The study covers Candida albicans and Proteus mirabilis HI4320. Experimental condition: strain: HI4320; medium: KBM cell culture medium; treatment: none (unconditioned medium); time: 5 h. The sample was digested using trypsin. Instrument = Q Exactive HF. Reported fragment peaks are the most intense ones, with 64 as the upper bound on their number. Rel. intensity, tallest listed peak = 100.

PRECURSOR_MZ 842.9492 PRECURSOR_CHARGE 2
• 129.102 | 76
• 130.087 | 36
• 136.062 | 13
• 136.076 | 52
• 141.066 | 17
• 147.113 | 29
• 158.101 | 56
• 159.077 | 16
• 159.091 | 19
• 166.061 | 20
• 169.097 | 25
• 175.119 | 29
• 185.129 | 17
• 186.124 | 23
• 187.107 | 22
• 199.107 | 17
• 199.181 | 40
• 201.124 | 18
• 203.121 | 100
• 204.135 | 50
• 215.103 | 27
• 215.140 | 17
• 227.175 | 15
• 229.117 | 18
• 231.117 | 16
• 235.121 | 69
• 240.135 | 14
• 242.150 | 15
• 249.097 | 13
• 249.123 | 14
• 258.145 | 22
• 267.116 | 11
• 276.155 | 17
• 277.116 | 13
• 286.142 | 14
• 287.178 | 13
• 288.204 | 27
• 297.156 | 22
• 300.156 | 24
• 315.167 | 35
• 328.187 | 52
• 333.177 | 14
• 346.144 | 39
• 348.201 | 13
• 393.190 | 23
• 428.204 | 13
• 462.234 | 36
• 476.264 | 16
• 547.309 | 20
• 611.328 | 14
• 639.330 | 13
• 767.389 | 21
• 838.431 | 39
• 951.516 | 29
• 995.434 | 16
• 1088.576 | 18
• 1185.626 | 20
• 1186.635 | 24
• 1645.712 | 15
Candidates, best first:
#1 VDIATPHIAGYTLEGK 0.99
Modified residues: none
Precursor mass error: +0.4 ppm
Matched intensity: 44%
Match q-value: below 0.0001
Source protein: Erythronate-4-phosphate dehydrogenase (pdxB, B4EZF9)
Location: 248-263
Protein's organism: Proteus mirabilis
Stretches of unproven order: V1-D2, A4-T5, G10-Y11, T12-L13
Marked peaks:
y1+ +K	147.113
y2+ +G	204.135
y3+ +E	333.177
y5+ +TL	547.309
y7+ +GY	767.389
y8+ +A	838.431
y9+ +I	951.516
y9++	476.264
y10+ +H	1088.576
y11+ +P	1185.626
b2+ +VD	215.103
b3+ +I	328.187
y1-H2O+	129.102
y1-NH3+	130.087
y2-H2O+	186.124
y3-H2O+	315.167
a2+	187.107
int IAG	242.150
int DIA	300.156
int PHI	348.201
int PHIAGY	639.330
imm. Y	136.076
y11+ M+1	1186.635